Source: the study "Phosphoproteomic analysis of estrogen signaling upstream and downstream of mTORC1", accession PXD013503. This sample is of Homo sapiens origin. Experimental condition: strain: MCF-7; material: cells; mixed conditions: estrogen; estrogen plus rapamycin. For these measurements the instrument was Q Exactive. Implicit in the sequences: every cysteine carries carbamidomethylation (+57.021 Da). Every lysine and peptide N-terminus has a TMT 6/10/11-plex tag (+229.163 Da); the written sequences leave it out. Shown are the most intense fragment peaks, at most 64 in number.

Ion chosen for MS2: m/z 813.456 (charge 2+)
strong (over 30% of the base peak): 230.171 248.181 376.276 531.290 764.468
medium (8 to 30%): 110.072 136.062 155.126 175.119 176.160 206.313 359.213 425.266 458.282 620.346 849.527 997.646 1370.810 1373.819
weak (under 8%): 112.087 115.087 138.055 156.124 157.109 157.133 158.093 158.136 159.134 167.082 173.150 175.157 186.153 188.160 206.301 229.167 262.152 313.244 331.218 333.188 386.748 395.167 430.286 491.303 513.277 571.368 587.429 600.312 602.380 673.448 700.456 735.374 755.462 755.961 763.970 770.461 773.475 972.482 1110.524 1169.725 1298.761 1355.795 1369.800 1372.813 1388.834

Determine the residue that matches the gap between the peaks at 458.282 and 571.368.
The step is 113.086; leucine or isoleucine (L/I) has residue mass 113.084 and matches it.

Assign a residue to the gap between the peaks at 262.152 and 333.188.
Here the gap is 71.036, a match for alanine (A) with its residue mass of 71.037.

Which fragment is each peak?
230.17 = cleaved tag, 531.29 = y5, 764.47 = precursor-98^2+, 175.12 = y1, 359.21 = b1, 997.65 = b5-98, 458.28 = b2, 571.37 = b3, 262.15 = y2, 112.09 = imm(R-17), 331.22 = a1, 333.19 = y3, 513.28 = y5-18, 600.31 = y6-98, 158.09 = y1-17, 1169.73 = y9-98, 430.29 = a2, 157.11 = y1-18

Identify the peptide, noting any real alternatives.
  EVIKS[+79.9663]PTASR (confidence 0.98)

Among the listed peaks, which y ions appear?
y1, y2, y3 and y5.